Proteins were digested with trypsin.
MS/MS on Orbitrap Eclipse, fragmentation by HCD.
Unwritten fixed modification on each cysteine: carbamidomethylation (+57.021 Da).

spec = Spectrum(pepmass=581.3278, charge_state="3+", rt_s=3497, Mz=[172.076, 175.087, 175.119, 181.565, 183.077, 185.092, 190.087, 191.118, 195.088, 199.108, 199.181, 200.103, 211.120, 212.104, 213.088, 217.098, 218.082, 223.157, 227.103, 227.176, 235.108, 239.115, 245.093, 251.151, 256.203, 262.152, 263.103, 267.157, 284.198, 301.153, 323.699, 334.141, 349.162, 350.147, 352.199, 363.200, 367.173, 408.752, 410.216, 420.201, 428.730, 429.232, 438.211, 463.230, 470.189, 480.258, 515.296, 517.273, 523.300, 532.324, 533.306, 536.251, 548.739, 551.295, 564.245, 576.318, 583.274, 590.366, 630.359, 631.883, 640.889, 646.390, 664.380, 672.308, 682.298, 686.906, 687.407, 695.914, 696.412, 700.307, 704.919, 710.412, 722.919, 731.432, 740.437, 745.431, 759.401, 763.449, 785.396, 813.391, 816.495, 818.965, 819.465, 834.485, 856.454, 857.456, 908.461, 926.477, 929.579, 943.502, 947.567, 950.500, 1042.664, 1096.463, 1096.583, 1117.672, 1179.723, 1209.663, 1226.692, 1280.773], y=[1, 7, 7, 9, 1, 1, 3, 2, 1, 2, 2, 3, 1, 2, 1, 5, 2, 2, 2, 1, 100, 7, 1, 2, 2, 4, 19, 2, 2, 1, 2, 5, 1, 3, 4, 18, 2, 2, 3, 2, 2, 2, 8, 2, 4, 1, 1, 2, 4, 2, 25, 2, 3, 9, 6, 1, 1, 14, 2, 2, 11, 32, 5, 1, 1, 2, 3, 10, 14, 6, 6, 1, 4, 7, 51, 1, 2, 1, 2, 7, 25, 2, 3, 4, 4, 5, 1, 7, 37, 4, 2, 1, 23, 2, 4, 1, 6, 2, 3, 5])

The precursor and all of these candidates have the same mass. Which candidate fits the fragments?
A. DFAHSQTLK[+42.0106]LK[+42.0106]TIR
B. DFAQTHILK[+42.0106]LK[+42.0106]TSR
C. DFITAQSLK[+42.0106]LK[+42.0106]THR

Choice B, DFAQTHILK[+42.0106]LK[+42.0106]TSR. Compare the matched b and y ions: 5 for A, 24 for B and 4 for C.

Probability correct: 90%
Annotated peaks:
ion	m/z
y(1)	175.119
y(2)	262.152
y(3)	363.200
y(4)	533.306
y(4)++	267.157
y(5)	646.390
y(5)++	323.699
y(6)	816.495
y(6)++	408.752
y(7)	929.579
y(8)	1042.664
y(9)	1179.723
y(9)++	590.366
y(10)	1280.773
y(10)++	640.889
y(11)++	704.919
y(12)++	740.437
b(2)	263.103
b(3)	334.141
b(6)	700.307
b(7)	813.391
b(8)	926.477
b(9)	1096.583
b(10)	1209.663
y(4)-H2O	515.296
y(10)-H2O++	631.883
y(11)-H2O++	695.914
y(11)-NH3++	696.412
y(12)-H2O++	731.432
b(2)-H2O	245.093
b(6)-H2O	682.298
b(8)-H2O	908.461
a(2)	235.108
a(6)	672.308
a(7)	785.396
int(IL-CO)	199.181
int(AQ)	200.103
int(TH-CO)	211.120
int(HI-CO)	223.157
int(IL)	227.176
int(TH)	239.115
int(HI)	251.151
int(LK[+42.0106]-CO)	256.203
int(LK[+42.0106])	284.198
int(AQT)	301.153
int(QTH-H2O)	349.162
int(THI)	352.199
int(QTH)	367.173
int(AQTH)	438.211
int(QTHI)	480.258